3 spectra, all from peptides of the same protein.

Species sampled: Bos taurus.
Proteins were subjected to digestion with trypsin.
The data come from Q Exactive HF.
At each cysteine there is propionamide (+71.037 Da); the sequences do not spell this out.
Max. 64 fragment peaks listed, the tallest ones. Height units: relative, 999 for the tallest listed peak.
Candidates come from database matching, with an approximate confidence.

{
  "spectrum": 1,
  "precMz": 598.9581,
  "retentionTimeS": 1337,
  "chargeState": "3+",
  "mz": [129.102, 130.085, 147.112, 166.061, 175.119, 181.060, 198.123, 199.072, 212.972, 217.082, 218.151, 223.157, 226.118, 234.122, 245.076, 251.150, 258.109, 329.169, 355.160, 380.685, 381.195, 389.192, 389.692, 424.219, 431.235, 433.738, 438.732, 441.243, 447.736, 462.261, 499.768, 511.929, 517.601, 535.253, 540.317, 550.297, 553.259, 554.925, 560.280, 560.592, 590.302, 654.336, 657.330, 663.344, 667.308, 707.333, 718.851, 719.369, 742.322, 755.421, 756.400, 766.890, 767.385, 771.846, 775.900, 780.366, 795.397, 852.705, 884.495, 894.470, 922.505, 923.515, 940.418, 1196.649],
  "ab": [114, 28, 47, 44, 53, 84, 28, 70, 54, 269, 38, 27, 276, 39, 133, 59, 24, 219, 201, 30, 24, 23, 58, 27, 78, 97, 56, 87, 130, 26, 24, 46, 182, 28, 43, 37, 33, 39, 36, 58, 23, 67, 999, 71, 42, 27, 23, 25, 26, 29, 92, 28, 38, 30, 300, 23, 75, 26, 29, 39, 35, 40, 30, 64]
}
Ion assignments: y1 +R = 175.119, y3 +QQ = 431.235, y4 +E = 560.280, y5 +P = 657.330, y5++ = 329.169, y6 +V = 756.400, y7 +K = 884.495, y8++ +N = 499.768, y9++ +T = 550.297, y10 +P = 1196.649, y11++ +E = 663.344, y13++ +PQ = 775.900, y13+++ = 517.601, b2 +DE = 245.076, y11-H2O++ = 654.336, y13-H2O++ = 766.890, y13-NH3++ = 767.385, a2 = 217.082, internal PQ-CO = 198.123, internal PQ = 226.118, internal QE = 258.109, internal EPQ = 355.160, internal PTNK = 441.243, internal PTNKV = 540.317, internal PQEPT = 553.259, internal PQEPTN = 667.308
Plausible peptides:
  DEPQEPTNKVPEQQR: very strong, 99%

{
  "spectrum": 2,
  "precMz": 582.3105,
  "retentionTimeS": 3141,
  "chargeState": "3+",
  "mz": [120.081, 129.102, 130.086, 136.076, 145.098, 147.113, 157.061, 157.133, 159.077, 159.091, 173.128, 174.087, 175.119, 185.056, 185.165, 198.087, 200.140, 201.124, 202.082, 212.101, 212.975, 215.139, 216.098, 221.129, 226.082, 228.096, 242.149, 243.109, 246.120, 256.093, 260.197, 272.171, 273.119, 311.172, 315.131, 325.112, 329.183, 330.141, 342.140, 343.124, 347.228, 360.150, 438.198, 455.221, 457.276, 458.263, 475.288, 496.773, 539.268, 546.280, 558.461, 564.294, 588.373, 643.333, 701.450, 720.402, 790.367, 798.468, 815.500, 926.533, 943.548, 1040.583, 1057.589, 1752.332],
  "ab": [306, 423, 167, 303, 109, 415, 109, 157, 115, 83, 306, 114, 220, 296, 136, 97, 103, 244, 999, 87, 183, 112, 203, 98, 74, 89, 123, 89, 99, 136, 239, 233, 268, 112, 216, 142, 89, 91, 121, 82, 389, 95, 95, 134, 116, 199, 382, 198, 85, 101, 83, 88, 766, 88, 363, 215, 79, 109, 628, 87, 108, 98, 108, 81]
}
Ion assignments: y1 +K = 147.113, y2 +L = 260.197, y3 +S = 347.228, y4 +Q = 475.288, y5 +I = 588.373, y6 +L = 701.450, y7 +N = 815.500, y8 +Q = 943.548, y9 +N = 1057.589, b2 +SN = 202.082, b3 +A = 273.119, b4 +S = 360.150, y1-H2O = 129.102, y1-NH3 = 130.086, y4-H2O = 457.276, y4-NH3 = 458.263, y7-NH3 = 798.468, y8-NH3 = 926.533, y9-NH3 = 1040.583, b2-NH3 = 185.056, b3-NH3 = 256.093, b4-H2O = 342.140, b4-NH3 = 343.124, b5-H2O = 455.221, a2 = 174.087, internal AS = 159.077, internal SL-CO = 173.128, internal TN-H2O = 198.087, internal SL = 201.124, internal LT = 215.139, internal TN = 216.098, internal IQ = 242.149, internal NQ = 243.109, internal LTN-H2O = 311.172, internal LTN = 329.183, internal TNN = 330.141
Plausible peptides:
  SNASLTNNQNLIQSLK: very strong, 99%

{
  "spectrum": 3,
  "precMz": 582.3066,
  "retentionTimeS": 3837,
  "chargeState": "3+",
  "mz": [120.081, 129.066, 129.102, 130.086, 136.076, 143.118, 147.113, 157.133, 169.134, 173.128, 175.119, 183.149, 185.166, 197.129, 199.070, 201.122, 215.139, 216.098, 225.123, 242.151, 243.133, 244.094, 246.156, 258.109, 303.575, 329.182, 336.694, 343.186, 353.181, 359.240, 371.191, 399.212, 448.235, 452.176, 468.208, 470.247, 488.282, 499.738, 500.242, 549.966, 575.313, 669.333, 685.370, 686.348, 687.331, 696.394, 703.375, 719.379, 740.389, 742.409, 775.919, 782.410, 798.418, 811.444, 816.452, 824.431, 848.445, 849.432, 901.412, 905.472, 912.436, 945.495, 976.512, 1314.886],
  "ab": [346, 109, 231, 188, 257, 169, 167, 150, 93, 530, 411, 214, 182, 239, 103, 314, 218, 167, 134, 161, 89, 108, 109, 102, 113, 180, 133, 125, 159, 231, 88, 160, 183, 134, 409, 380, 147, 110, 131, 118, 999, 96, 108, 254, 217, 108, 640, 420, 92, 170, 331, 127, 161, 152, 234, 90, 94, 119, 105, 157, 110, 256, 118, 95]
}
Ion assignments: y1 +R = 175.119, y2 +A = 246.156, y3 +L = 359.240, y4 +E = 488.282, y5 +S = 575.313, y6 +Q = 703.375, y7 +L = 816.452, y8 +E = 945.495, b2 +SL = 201.122, b3 +Q = 329.182, b6 +EQT = 687.331, y6-H2O = 685.370, y6-NH3 = 686.348, y6-H2O++ = 343.186, b7-H2O = 782.410, b8-NH3 = 912.436, a2 = 173.128, internal LQE-H2O = 353.181, internal LQE = 371.191
Plausible peptides:
  SLQEQTLELQSELAR: very strong, 99%

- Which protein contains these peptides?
  Nucleoprotein TPR (TPR, A0AAA9T4R9).